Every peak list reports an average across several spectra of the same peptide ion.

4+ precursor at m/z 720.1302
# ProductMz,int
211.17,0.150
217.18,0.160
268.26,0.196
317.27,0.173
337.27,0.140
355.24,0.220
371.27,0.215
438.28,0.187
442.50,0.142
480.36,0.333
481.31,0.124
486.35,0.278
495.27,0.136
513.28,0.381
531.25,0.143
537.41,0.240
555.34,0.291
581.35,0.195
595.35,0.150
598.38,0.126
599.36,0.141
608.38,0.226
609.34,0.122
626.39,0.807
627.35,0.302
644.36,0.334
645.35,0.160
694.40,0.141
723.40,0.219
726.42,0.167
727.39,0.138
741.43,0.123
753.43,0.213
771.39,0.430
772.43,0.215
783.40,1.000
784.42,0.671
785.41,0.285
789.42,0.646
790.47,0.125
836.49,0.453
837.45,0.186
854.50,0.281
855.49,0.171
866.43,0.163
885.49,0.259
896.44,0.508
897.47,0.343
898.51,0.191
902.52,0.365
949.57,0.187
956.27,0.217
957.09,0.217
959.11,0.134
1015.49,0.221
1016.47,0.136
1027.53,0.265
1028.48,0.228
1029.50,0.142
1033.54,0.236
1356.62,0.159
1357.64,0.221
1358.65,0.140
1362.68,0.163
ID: AATEGTIPLIPGISTVSELMLGMDYGLK
Conf.: very likely
Close rivals: none found
Modified residues: none
Intensity explained: 46%
Species: Escherichia coli
Residues the ladder does not order: A1-T6, P11-V16, S17-L19, G26-K28
Fragment assignments: 317.27 y3 | 355.24 b4-H2O | 480.36 y4 | 481.31 y4 13C | 513.28 b6-H2O | 531.25 b6 | 595.35 y5 | 626.39 b7-H2O | 627.35 b7-H2O 13C | 644.36 b7 | 645.35 b7 13C | 723.40 b8-H2O | 726.42 y6 | 741.43 b8 | 783.40 y7 | 836.49 b9-H2O | 837.45 b9-H2O 13C | 854.50 b9 | 855.49 b9 13C | 896.44 y8 | 897.47 y8 13C | 949.57 b10-H2O | 956.27 y18(2+) | 1027.53 y9 | 1356.62 y12

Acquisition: Source organism: Escherichia coli. Fragment ions were generated by HCD. Fragment masses are of low resolution, good to about 0.5 m/z.